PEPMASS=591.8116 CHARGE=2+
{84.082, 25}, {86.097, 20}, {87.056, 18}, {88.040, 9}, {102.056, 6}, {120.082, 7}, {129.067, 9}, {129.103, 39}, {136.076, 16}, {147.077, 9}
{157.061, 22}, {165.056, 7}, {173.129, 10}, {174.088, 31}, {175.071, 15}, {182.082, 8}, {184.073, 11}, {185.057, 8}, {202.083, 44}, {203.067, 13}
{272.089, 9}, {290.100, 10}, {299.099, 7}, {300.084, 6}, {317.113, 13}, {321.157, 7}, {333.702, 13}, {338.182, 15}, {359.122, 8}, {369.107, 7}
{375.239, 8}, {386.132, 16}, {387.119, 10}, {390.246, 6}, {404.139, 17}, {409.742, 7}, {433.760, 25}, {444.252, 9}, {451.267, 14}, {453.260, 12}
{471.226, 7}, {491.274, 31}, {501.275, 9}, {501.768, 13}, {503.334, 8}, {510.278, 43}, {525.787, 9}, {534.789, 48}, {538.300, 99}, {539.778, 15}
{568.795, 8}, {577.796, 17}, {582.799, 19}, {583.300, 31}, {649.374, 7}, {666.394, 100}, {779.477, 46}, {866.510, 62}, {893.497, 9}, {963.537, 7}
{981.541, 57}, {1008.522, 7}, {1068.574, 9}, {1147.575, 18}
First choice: NSDSLKSIRY
Confidence in the match: very high, 99%
Modifications: none; Molecular formula: C50H83N15O18; Intensity explained: 75%; Bonds covered: 9 of 9; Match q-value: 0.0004; Species: Homo sapiens; Precursor neutral mass: 1181.609 Da; Order not fixed by the main ion series: none
Matched peaks:
182.082  y1
338.182  y2
451.267  y3
538.300  y4
666.394  y5
333.702  y5²⁺
779.477  y6
390.246  y6²⁺
866.510  y7
433.760  y7²⁺
981.541  y8
491.274  y8²⁺
1068.574  y9
534.789  y9²⁺
202.083  b2
317.113  b3
404.139  b4
501.275  b9²⁺
321.157  y2-NH3
649.374  y5-NH3
963.537  y8-H2O
525.787  y9-H2O²⁺
184.073  b2-H2O
185.057  b2-NH3
299.099  b3-H2O
300.084  b3-NH3
386.132  b4-H2O
387.119  b4-NH3
87.056  a1
174.088  a2
582.799  p-H2O²⁺
583.300  p-NH3²⁺
175.071  internal SD-CO
203.067  internal SD
272.089  internal SDS-H2O
290.100  internal SDS
84.082  imm K-NH3
86.097  imm L/I
88.040  imm D
136.076  imm Y

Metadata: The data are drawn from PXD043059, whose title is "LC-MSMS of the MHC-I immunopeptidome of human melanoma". Source species: Homo sapiens. Sample details: extract: MHC class I immunoprecipitated peptides. No enzymatic digestion preceded the measurement of these peptides. What were the spectra measured on? orbitrap.